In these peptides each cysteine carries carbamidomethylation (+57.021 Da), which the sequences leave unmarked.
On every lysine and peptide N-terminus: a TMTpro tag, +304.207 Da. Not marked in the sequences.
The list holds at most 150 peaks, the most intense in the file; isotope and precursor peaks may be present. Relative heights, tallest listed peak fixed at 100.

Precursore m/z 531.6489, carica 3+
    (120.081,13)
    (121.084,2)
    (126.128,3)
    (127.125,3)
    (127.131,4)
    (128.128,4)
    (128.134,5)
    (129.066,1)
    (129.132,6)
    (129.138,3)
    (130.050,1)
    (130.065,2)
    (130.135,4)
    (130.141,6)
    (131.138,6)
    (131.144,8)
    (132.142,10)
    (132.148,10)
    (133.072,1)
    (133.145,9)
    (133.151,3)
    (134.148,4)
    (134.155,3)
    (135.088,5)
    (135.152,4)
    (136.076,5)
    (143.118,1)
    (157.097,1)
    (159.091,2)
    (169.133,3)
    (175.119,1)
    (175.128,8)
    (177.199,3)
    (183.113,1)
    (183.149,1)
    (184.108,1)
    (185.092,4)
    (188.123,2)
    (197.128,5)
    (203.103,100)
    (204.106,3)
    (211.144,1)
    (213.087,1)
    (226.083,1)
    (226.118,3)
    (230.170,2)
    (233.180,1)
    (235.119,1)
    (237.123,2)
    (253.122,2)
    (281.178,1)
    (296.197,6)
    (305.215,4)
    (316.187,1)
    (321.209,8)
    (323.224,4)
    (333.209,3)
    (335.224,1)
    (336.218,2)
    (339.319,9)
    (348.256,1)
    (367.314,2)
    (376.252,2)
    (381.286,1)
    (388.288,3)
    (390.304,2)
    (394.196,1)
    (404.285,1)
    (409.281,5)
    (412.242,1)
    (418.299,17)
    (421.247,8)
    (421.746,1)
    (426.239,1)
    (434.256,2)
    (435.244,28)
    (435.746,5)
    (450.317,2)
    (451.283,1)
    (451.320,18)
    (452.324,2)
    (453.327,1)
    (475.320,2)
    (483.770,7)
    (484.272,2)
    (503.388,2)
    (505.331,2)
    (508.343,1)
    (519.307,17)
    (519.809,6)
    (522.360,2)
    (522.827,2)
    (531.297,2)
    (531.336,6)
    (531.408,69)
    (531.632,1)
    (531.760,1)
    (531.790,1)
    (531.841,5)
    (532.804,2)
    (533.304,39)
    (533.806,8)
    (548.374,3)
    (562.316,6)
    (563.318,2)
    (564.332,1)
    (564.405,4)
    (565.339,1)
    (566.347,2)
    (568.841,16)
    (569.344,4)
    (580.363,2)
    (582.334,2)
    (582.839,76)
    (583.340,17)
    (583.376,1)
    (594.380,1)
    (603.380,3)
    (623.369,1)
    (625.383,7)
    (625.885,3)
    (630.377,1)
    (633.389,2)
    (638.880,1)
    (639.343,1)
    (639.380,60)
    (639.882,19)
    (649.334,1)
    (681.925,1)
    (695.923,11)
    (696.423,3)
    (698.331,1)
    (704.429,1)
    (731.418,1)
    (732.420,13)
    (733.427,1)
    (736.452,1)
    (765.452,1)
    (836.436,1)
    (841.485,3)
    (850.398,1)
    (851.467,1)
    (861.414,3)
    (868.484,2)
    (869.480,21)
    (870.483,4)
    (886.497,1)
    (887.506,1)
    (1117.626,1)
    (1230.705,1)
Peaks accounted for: 126.128 [tag reporter], 127.125 [tag reporter], 127.131 [tag reporter], 128.128 [tag reporter], 128.134 [tag reporter], 129.132 [tag reporter], 129.138 [tag reporter], 130.135 [tag reporter], 130.141 [tag reporter], 131.138 [tag reporter], 131.144 [tag reporter], 132.142 [tag reporter], 132.148 [tag reporter], 133.145 [tag reporter], 133.151 [tag reporter], 134.148 [tag reporter], 134.155 [tag reporter], 135.152 [tag reporter], 169.133 [int(PV-CO)], 183.149 [int(LP-CO)], 185.092 [y2-H2O], 197.128 [int(PV)], 203.103 [y2], 204.106 [y2 iso1], 211.144 [int(LP)], 235.119 [int(HP)], 296.197 [int(PVV)], 305.215 [cleaved tag], 316.187 [y3], 348.256 [a1], 376.252 [b1], 409.281 [int(PVVL)], 426.239 [b5-H2O++], 435.244 [b5++], 435.746 [b5++ iso1], 475.320 [b2], 483.770 [b6++], 484.272 [b6++ iso1], 533.304 [b7++], 533.806 [b7++ iso1], 582.839 [b8++], 583.340 [b8++ iso1], 603.380 [b3], 630.377 [b9-H2O++], 639.380 [b9++], 639.882 [b9++ iso1], 695.923 [b10++], 696.423 [b10++ iso1], 704.429 [a4], 732.420 [b4], 733.427 [b4 iso1], 841.485 [a5], 851.467 [b5-H2O], 869.480 [b5], 870.483 [b5 iso1]
Candidates: {"AVQEHPVVLLPS": "99%"}
Share of listed intensity explained: 61%
Bond coverage: 10 of 11
From protein: Dihydroxyacetone phosphate acyltransferase (Gnpat, P98192)
Residues: 149-160
Protein's organism: Mus musculus
Observed mass: 1591.925 Da
Termini: one end was not made by the enzyme

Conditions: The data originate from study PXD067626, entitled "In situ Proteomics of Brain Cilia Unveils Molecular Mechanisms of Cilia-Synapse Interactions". This sample is of Mus musculus origin. The sample: extract: streptavidin-enriched biotinylated proteins; fraction: fraction 5. Protease: trypsin. The experiment used HCD for fragmentation.